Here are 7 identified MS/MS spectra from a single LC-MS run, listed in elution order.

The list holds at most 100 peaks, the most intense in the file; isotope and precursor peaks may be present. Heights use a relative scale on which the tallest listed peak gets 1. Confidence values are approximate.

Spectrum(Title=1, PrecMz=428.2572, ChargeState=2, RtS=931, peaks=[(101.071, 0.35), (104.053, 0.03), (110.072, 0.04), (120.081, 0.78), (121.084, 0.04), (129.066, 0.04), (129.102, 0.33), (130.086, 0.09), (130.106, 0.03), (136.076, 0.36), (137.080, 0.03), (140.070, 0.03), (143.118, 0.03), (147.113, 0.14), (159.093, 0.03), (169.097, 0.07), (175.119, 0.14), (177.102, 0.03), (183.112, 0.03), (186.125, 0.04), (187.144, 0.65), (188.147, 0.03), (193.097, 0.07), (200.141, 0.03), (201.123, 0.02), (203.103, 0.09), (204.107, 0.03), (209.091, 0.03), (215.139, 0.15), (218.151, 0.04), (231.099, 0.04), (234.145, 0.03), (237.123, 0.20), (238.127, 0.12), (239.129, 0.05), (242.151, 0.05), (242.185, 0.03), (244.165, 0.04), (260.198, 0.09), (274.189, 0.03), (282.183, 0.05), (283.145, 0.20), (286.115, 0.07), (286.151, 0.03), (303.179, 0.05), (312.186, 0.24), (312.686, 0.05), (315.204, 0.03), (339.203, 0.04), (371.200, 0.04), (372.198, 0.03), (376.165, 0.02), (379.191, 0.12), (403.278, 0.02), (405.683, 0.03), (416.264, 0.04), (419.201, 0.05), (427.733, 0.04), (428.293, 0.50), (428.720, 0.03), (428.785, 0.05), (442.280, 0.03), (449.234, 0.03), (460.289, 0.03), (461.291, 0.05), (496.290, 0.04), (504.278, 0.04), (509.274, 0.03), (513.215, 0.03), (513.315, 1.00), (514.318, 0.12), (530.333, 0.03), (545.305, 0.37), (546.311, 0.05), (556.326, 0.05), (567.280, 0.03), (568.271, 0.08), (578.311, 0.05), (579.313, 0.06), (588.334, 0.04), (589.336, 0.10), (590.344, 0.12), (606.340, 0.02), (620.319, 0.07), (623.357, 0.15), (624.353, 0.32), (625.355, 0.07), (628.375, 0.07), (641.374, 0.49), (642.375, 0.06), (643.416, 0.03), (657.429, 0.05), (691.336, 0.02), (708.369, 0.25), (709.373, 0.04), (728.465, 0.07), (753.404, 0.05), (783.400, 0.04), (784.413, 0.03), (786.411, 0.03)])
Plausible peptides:
* TLQPLQR - 99%
Calculated mass: 854.4974 Da | Intensity explained: 35% | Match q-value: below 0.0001 | Precursor neutral mass: 854.500 Da
Peak assignments:
101.071: Imm-Q
175.119: y1
187.144: a2
188.147: a2 13C
215.139: b2
286.151: y2-NH3
303.179: y2
315.204: a3
339.203: int. LQP
416.264: y3
496.290: y4-NH3
513.315: y4
514.318: y4 13C
624.353: y5-NH3
625.355: y5-NH3 13C
641.374: y5
642.375: y5 13C

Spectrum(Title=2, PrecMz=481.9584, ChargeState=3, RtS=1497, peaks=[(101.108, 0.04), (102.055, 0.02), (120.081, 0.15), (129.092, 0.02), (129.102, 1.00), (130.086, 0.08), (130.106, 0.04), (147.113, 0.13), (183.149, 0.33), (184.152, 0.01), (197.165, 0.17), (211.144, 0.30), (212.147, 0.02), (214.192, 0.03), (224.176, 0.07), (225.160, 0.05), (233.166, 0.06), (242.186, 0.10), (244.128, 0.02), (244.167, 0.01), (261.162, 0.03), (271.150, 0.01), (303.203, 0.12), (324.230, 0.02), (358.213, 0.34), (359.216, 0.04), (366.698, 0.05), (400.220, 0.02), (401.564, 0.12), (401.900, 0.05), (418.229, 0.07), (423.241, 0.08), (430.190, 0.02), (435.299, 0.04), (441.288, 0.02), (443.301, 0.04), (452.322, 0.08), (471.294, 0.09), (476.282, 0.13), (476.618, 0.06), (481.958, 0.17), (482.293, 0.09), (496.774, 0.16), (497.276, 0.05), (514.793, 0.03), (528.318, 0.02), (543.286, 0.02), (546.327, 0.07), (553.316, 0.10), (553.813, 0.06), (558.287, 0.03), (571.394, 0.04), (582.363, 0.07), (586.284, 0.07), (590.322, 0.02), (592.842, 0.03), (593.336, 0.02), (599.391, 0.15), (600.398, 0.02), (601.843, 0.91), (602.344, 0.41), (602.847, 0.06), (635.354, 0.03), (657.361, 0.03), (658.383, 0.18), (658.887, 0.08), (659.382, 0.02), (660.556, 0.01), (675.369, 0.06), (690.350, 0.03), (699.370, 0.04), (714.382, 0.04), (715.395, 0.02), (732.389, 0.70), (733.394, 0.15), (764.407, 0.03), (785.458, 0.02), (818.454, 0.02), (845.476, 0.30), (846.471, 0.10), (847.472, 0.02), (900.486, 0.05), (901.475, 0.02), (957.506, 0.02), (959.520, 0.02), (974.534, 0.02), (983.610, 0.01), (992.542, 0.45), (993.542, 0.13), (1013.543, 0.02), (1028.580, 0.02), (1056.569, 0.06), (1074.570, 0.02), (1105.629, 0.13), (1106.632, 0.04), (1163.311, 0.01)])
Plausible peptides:
* KLPLFIGEKDGVK - 99%
Calculated mass: 1442.8497 Da | Intensity explained: 89% | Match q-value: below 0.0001 | Precursor neutral mass: 1442.853 Da
Peak assignments:
101.108: a1
102.055: Imm-E
120.081: Imm-F
129.102: y1-H2O
130.086: y1-NH3
130.106: y1-H2O 13C
147.113: y1
183.149: int. LP-CO
184.152: int. LP-CO 13C
211.144: int. LP
212.147: int. LP 13C
214.192: a2
224.176: b2-H2O
225.160: b2-NH3
233.166: int. LF-CO
242.186: b2
244.128: int. KD
261.162: int. LF
303.203: y3
324.230: int. LPL
358.213: int. PLF
359.216: int. PLF 13C
366.698: y7 2+
400.220: y4-H2O
401.564: y11 3+
401.900: y11 3+ 13C
418.229: y4
423.241: y8 2+
430.190: int. GEKD
435.299: b4-NH3
452.322: b4
471.294: int. LPLF
476.282: prec-NH3 3+
476.618: prec-NH3 3+ 13C
481.958: prec 3+
482.293: prec 3+ 13C
496.774: y9 2+
497.276: y9 2+ 13C
528.318: y5-H2O
546.327: y5
553.316: y10 2+
553.813: y10 2+ 13C
571.394: a5
582.363: b5-NH3
592.842: y11-H2O 2+
593.336: y11-NH3 2+
599.391: b5
600.398: b5 13C
601.843: y11 2+
602.344: y11 2+ 13C
602.847: y11 2+ 13C2
657.361: y6-H2O
658.383: y12 2+
658.887: y12 2+ 13C
675.369: y6
714.382: y7-H2O
732.389: y7
733.394: y7 13C
845.476: y8
974.534: y9-H2O
992.542: y9
993.542: y9 13C
1105.629: y10
1106.632: y10 13C

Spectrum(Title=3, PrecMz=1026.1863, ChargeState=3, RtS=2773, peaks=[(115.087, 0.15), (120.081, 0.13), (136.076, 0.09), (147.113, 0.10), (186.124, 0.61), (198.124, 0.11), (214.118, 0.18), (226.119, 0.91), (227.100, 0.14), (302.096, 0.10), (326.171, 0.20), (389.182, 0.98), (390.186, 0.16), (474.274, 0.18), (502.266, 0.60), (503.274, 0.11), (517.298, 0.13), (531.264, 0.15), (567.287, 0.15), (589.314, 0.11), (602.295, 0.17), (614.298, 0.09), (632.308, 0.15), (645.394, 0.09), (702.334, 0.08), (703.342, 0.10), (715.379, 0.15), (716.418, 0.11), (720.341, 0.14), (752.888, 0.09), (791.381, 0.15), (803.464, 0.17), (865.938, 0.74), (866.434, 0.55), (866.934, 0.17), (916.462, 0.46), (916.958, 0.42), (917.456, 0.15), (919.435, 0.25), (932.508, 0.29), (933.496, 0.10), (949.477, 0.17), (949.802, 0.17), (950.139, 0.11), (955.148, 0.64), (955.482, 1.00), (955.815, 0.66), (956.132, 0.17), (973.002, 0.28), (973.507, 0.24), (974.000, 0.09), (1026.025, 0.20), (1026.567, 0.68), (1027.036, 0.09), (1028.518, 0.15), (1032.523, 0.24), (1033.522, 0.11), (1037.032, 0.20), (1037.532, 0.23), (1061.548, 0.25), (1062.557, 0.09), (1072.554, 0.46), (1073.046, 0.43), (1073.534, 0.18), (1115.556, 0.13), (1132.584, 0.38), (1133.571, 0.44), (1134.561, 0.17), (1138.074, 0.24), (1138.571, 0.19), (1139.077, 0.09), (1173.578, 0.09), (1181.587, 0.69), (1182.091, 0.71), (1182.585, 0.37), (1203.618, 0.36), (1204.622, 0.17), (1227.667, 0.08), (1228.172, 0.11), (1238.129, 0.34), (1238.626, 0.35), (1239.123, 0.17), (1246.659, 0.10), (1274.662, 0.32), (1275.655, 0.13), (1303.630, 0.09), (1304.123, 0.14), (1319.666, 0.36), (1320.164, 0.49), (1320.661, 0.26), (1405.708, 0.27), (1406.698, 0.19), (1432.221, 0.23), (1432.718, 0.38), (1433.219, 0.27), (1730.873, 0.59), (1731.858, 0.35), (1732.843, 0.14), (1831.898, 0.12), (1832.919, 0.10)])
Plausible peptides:
* NVPQYISMAQLTPEVMAAAEESAKEQLK - 99%
Calculated mass: 3075.5257 Da | Intensity explained: 76% | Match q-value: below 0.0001 | Precursor neutral mass: 3075.537 Da
Peak assignments:
136.076: Imm-Y
147.113: y1
186.124: a2
198.124: int. PQ-CO
214.118: b2
226.119: int. PQ
326.171: int. PEV
389.182: int. PQY
390.186: int. PQY 13C
502.266: int. PQYI
503.274: int. PQYI 13C
517.298: y4
602.295: b5
645.394: y5
715.379: b6
720.341: int. PQYISM
752.888: y14 2+
803.464: y7
865.938: y16 2+
866.434: y16 2+ 13C
866.934: y16 2+ 13C2
916.462: y17 2+
916.958: y17 2+ 13C
917.456: y17 2+ 13C2
932.508: y8
955.148: y26 3+
955.482: y26 3+ 13C
955.815: y26 3+ 13C2
973.002: y18 2+
973.507: y18 2+ 13C
1028.518: y19-NH3 2+
1037.032: y19 2+
1037.532: y19 2+ 13C
1061.548: y9
1062.557: y9 13C
1072.554: y20 2+
1073.046: y20 2+ 13C
1115.556: y10-NH3
1132.584: y10
1138.074: y21 2+
1138.571: y21 2+ 13C
1139.077: y21 2+ 13C2
1181.587: y22 2+
1182.091: y22 2+ 13C
1182.585: y22 2+ 13C2
1203.618: y11
1204.622: y11 13C
1238.129: y23 2+
1238.626: y23 2+ 13C
1239.123: y23 2+ 13C2
1274.662: y12
1275.655: y12 13C
1319.666: y24 2+
1320.164: y24 2+ 13C
1320.661: y24 2+ 13C2
1405.708: y13
1432.221: y26 2+
1432.718: y26 2+ 13C
1433.219: y26 2+ 13C2
1730.873: y16
1831.898: y17

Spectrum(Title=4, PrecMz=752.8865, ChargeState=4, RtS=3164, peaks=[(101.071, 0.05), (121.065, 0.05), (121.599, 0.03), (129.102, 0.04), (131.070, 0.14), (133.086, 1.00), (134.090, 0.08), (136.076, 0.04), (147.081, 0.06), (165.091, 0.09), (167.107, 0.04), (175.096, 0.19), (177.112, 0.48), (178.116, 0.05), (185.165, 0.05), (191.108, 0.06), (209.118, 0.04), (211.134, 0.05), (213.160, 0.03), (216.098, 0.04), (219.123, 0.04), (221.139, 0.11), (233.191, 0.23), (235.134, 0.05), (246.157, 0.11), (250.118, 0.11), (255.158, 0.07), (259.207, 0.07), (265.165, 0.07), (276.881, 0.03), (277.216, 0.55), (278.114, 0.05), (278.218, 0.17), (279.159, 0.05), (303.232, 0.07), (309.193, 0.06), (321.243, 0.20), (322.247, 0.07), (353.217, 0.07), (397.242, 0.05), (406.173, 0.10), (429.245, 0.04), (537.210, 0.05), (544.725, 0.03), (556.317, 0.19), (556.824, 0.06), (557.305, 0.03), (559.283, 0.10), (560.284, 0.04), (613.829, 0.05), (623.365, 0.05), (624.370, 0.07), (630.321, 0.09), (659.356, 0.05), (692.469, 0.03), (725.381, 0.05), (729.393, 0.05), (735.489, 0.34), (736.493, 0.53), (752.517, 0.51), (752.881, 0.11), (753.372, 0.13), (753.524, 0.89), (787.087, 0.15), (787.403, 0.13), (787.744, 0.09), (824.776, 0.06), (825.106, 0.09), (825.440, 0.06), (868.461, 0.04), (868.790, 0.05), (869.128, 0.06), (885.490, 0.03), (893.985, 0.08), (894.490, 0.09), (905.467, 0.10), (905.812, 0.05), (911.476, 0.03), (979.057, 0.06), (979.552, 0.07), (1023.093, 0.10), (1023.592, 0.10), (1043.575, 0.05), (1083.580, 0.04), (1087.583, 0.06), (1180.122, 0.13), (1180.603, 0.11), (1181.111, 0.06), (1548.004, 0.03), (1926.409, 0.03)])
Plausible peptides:
* NYQMIGESEGISLIKDMIEKVAPTDAR - 90%
Calculated mass: 3007.4995 Da | Intensity explained: 18% | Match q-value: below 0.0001 | Precursor neutral mass: 3007.517 Da
Peak assignments:
101.071: Imm-Q
136.076: Imm-Y
246.157: y2
250.118: a2
278.114: b2
406.173: b3
429.245: y8 2+
537.210: b4
559.283: y5
560.284: y5 13C
630.321: y6
729.393: y7
752.881: prec 4+
787.087: y22 3+
824.776: y23 3+
825.106: y23 3+ 13C
825.440: y23 3+ 13C2
868.461: y24 3+
868.790: y24 3+ 13C
869.128: y24 3+ 13C2
885.490: y16-NH3 2+
893.985: y16 2+
894.490: y16 2+ 13C
979.057: y18 2+
979.552: y18 2+ 13C
1043.575: y19 2+
1180.122: y22 2+

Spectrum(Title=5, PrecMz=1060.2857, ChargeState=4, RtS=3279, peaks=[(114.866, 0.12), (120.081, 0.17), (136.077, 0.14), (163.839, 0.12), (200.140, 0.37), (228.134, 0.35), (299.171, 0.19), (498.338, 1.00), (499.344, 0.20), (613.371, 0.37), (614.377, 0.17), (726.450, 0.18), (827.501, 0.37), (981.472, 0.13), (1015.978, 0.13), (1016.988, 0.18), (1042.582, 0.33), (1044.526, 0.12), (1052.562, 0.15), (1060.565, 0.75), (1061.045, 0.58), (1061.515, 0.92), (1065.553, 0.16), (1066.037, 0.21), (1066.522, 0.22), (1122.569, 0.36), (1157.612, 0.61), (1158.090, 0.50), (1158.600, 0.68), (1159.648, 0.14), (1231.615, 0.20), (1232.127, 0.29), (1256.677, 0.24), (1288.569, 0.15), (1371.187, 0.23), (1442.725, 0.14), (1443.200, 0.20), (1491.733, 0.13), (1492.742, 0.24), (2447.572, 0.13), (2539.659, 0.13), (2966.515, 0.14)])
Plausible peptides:
* NIAVTAPYMHDGRFGSLEAVLAFYDSGVVDSQTLDPLLR - 90%
Calculated mass: 4237.1154 Da | Intensity explained: 41% | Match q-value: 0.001 | Precursor neutral mass: 4237.114 Da
Peak assignments:
120.081: Imm-F
136.077: Imm-Y
200.140: a2
228.134: b2
299.171: b3
498.338: y4
499.344: y4 13C
613.371: y5
614.377: y5 13C
726.450: y6
827.501: y7
1015.978: b19 2+
1042.582: y9
1157.612: y10
1256.677: y11
1491.733: b28 2+

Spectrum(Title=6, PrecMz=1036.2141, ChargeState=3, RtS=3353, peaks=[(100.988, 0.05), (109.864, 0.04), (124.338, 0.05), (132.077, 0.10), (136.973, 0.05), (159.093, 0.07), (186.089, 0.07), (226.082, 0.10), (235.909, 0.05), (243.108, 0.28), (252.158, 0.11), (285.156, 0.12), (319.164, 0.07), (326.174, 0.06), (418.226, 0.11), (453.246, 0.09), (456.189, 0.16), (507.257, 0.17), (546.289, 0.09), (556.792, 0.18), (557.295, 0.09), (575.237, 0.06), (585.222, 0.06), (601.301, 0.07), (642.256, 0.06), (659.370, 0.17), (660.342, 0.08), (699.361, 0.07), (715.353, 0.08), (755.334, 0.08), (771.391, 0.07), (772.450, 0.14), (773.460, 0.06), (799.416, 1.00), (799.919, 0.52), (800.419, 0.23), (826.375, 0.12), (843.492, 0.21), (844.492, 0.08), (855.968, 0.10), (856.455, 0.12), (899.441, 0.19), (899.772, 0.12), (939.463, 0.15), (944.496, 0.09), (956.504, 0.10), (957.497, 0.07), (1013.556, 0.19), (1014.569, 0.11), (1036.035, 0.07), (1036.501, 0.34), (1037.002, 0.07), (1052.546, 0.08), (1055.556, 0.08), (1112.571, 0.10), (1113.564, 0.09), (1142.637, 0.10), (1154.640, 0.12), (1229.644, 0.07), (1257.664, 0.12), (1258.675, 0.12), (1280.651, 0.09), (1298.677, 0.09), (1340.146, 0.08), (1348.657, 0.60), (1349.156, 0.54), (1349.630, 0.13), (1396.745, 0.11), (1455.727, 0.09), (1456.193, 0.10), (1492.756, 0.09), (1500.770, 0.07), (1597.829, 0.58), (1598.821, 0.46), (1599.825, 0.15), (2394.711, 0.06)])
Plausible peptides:
* NQPIDFQLGVGQVIPGWDEGIALLQVGDK - 99%
Calculated mass: 3105.6135 Da | Intensity explained: 55% | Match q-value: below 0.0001 | Precursor neutral mass: 3105.620 Da
Peak assignments:
159.093: Imm-W
186.089: int. GQ
226.082: b2-NH3
243.108: b2
285.156: int. VGQ
319.164: y3
418.226: y4
453.246: b4
456.189: int. PGWD
546.289: y5
601.301: int. PIDFQ
642.256: int. PGWDEG
659.370: y6
715.353: b6
772.450: y7
773.460: y7 13C
799.416: y15 2+
799.919: y15 2+ 13C
800.419: y15 2+ 13C2
826.375: b7-NH3
843.492: y8
844.492: y8 13C
855.968: y16 2+
939.463: b8-NH3
1112.571: b10
1142.637: y11
1257.664: y12
1258.675: y12 13C
1280.651: b12-NH3
1396.745: b13
1492.756: b14-NH3
1500.770: y14
1597.829: y15
1598.821: y15 13C
1599.825: y15 13C2

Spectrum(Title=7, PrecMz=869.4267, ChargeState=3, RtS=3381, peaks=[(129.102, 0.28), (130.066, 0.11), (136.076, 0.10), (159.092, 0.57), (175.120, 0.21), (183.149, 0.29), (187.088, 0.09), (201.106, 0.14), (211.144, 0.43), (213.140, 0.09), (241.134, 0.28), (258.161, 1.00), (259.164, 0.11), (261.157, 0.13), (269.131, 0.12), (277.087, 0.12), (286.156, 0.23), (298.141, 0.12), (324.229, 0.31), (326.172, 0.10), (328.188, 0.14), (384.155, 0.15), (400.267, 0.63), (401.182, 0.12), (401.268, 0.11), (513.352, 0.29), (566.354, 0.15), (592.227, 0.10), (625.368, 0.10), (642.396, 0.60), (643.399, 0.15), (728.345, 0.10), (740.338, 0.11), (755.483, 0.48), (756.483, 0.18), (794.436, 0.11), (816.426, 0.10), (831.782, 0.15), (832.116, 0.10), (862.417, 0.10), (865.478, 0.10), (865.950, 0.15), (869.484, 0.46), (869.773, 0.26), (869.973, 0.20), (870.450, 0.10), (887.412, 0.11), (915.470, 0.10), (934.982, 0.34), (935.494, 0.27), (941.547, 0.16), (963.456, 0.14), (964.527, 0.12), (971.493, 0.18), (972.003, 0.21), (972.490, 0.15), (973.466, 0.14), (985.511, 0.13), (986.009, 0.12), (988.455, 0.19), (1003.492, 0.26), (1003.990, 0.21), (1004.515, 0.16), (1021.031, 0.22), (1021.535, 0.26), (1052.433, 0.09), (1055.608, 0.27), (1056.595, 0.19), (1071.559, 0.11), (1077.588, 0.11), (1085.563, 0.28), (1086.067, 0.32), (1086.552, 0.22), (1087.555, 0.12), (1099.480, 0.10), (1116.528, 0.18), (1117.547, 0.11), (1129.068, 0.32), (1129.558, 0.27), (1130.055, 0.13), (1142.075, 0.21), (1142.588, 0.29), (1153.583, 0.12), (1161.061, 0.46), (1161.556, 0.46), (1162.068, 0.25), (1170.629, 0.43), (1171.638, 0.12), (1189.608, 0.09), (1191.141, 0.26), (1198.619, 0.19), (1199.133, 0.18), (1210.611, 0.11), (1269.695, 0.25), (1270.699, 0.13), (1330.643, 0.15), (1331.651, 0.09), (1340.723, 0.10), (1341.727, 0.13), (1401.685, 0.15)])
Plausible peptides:
* WVDTVM[+15.9949]ELM[+15.9949]EAVDNWIELPKR - 99%
Calculated mass: 2605.2556 Da | Intensity explained: 43% | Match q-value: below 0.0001 | Precursor neutral mass: 2605.258 Da
Peak assignments:
159.092: Imm-W
175.120: y1
258.161: a2
259.164: a2 13C
286.156: b2
400.267: y3
401.182: b3
401.268: y3 13C
513.352: y4
625.368: y5-NH3
642.396: y5
643.399: y5 13C
755.483: y6
756.483: y6 13C
941.547: y7
971.493: y16-CH4SO 2+
972.003: y16-CH4SO 2+ 13C
1003.492: y16 2+
1003.990: y16 2+ 13C
1055.608: y8
1129.068: y19-CH4SO 2+
1161.061: y19 2+
1161.556: y19 2+ 13C
1162.068: y19 2+ 13C2
1170.629: y9
1171.638: y9 13C
1210.611: y20 2+
1269.695: y10
1270.699: y10 13C
1340.723: y11
1341.727: y11 13C

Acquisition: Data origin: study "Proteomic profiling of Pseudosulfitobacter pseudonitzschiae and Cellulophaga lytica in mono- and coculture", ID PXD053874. Species listed for the study: Cellulophaga lytica and Pseudosulfitobacter pseudonitzschiae. Conditions of this sample: material: cells from agar colonies; medium: RMAR agar (1.2% agar). The peptides result from digestion with trypsin. Fragmentation: HCD; instrument: Orbitrap Exploris 480.